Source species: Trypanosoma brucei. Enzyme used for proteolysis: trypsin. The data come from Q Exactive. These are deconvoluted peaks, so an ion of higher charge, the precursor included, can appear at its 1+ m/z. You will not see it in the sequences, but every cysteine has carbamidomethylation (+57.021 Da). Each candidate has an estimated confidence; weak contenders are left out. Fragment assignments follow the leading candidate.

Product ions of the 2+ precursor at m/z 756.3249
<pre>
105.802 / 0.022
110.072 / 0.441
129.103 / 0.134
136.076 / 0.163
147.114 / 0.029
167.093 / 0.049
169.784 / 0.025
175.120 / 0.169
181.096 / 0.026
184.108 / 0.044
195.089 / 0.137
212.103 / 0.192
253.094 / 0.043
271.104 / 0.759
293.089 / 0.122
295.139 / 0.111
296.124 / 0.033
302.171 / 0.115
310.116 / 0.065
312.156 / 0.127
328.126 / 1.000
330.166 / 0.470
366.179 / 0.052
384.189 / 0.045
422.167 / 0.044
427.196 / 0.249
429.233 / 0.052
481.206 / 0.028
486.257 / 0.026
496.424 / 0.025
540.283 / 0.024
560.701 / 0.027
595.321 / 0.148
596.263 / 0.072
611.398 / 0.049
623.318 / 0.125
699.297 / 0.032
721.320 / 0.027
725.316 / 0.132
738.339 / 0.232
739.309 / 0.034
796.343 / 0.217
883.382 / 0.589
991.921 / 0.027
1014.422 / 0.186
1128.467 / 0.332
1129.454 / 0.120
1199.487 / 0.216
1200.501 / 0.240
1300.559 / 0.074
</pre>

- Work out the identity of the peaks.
  immonium Y = 136.076, y1 = 175.120, a2 = 184.108, b2 = 212.103, b3-H2O = 295.139, b3-NH3 = 296.124, b4-H2O = 366.179, b4 = 384.189, b5-NH3 = 481.206, y4 = 596.263, y12 2+ = 699.297, y5 = 725.316, y6 = 796.343, y7 = 883.382, y8 = 1014.422, y9 = 1128.467, y10 = 1199.487, y11 = 1300.559

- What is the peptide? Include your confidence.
    NPTANMSAEEYER: 99%

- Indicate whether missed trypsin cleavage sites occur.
  There are none.

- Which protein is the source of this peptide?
  Cyclic nucleotide-binding domain-containing protein (Tb03.48K5.800, Q582N5), residues 1385 to 1397.